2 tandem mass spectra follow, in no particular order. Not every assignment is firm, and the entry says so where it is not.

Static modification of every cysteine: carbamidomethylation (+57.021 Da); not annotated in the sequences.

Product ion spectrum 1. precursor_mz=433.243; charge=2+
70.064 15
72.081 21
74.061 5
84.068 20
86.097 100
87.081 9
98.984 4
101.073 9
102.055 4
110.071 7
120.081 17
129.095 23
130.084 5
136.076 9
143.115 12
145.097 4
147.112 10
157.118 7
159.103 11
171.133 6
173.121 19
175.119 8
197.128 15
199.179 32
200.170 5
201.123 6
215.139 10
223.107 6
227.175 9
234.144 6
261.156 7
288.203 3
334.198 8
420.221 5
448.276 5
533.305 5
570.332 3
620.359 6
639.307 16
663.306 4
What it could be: {"LLSYQNK": "65%"}
Fragment matches:
70.064 15 none
72.081 21 none
74.061 5 none
84.068 20 none
86.097 100 imm L/I
87.081 9 none
98.984 4 none
101.073 9 none
102.055 4 none
110.071 7 none
120.081 17 none
129.095 23 none
130.084 5 y1-NH3
136.076 9 imm Y
143.115 12 none
145.097 4 none
147.112 10 y1
157.118 7 none
159.103 11 none
171.133 6 none
173.121 19 none
175.119 8 none
197.128 15 none
199.179 32 a2
200.170 5 none
201.123 6 none
215.139 10 none
223.107 6 none
227.175 9 b2
234.144 6 none
261.156 7 y2
288.203 3 none
334.198 8 none
420.221 5 none
448.276 5 none
533.305 5 none
570.332 3 none
620.359 6 none
639.307 16 y5
663.306 4 none

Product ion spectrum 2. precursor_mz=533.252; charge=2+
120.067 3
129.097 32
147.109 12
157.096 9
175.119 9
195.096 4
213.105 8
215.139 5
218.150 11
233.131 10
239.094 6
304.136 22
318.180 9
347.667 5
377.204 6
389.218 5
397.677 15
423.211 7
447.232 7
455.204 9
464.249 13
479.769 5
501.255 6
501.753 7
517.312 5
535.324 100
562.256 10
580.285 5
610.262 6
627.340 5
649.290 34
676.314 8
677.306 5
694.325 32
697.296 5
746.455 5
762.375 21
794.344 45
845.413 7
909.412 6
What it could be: {"GVM(ox)ISDGQSR": "70%", "GVM(ox)LSDGQSR": "30%"}
Fragment matches, assuming the first:
120.067 3 none
129.097 32 none
147.109 12 none
157.096 9 b2
175.119 9 y1
195.096 4 none
213.105 8 none
215.139 5 none
218.150 11 none
233.131 10 none
239.094 6 none
304.136 22 b3
318.180 9 none
347.667 5 none
377.204 6 none
389.218 5 none
397.677 15 none
423.211 7 y8-CH4SO^2+
447.232 7 y4
455.204 9 y8^2+
464.249 13 none
479.769 5 none
501.255 6 precursor-CH4SO^2+
501.753 7 precursor-CH4SO^2+ isotope
517.312 5 none
535.324 100 none
562.256 10 y5
580.285 5 none
610.262 6 none
627.340 5 none
649.290 34 y6
676.314 8 none
677.306 5 none
694.325 32 none
697.296 5 none
746.455 5 none
762.375 21 y7
794.344 45 none
845.413 7 y8-CH4SO
909.412 6 y8

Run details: Sample species: Musa AAB Group. Enzyme: trypsin. Mass spectrometer used: Q Exactive.